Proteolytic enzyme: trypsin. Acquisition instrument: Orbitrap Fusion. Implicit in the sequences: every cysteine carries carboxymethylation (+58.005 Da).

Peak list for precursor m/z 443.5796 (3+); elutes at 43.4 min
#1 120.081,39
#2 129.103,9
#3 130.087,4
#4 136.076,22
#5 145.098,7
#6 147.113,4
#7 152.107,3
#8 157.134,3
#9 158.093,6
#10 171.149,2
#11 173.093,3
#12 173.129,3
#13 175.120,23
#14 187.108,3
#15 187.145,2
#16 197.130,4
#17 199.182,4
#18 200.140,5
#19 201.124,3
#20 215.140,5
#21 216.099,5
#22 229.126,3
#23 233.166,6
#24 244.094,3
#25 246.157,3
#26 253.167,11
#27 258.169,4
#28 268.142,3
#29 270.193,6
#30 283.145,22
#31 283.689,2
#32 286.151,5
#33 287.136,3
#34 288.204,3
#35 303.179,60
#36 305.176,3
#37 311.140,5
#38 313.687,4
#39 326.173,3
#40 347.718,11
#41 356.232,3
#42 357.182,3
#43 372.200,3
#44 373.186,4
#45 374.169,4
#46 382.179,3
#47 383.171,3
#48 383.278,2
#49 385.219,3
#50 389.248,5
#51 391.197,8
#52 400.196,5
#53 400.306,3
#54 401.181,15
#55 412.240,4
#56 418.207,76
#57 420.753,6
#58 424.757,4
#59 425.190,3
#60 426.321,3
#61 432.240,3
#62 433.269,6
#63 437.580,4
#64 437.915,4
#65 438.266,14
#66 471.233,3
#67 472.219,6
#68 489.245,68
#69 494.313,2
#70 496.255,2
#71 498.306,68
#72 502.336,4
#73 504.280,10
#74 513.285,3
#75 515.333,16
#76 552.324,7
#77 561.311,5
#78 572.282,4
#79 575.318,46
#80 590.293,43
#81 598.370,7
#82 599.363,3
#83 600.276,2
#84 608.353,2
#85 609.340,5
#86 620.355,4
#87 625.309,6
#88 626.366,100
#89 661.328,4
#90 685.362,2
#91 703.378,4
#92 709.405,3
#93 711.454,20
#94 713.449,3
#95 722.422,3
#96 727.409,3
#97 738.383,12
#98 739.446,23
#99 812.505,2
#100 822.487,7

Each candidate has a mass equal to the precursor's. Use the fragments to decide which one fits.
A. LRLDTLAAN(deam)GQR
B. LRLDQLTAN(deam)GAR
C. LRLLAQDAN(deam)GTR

Option B, LRLDQLTAN(deam)GAR.

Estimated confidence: 0.99
Peaks accounted for:
ion	m/z
y(1)	175.120
y(2)	246.157
y(3)	303.179
y(4)	418.207
y(5)	489.245
y(6)	590.293
y(7)	703.378
b(2)	270.193
b(3)	383.278
b(4)	498.306
b(5)	626.366
b(5)^2	313.687
b(6)	739.446
b(7)^2	420.753
y(1)-NH3	158.093
y(3)-NH3	286.151
y(4)-H2O	400.196
y(4)-NH3	401.181
y(5)-NH3	472.219
y(6)-H2O	572.282
y(6)-NH3^2	287.136
y(7)-H2O	685.362
b(2)-NH3	253.167
b(5)-H2O	608.353
b(5)-NH3	609.340
b(5)-NH3^2	305.176
b(6)-NH3	722.422
b(7)-H2O	822.487
b(7)-NH3^2	412.240
a(5)	598.370
a(6)	711.454
p-H2O^3	437.580
int(TA-CO)	145.098
int(TA)	173.093
int(LT-CO)	187.145
int(LT-H2O)	197.130
int(LT)	215.140
int(DQ-CO)	216.099
int(DQ)	244.094
int(LDQ)	357.182
int(RLD)	385.219
p-H2O^3 M+1	437.915